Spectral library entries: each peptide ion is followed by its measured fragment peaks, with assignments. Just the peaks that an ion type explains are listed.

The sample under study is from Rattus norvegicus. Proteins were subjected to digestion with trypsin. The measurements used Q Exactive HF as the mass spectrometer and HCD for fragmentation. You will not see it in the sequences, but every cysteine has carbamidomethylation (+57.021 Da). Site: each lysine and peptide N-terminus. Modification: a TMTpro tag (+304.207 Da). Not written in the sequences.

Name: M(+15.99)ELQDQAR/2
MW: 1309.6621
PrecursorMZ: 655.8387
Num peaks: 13
158.092 242 y1-NH3
175.119 765 y1
305.214 423 cleaved tag
356.203 126 y3-H2O
357.188 102 y3-NH3
374.214 999 y3
517.295 145 b2-CH4SO
617.300 108 y5
623.839 421 prec-CH4SO^2+
630.378 104 b3-CH4SO
730.385 190 y6
859.425 111 y7
873.463 182 b5-CH4SO
Probability correct: 0.99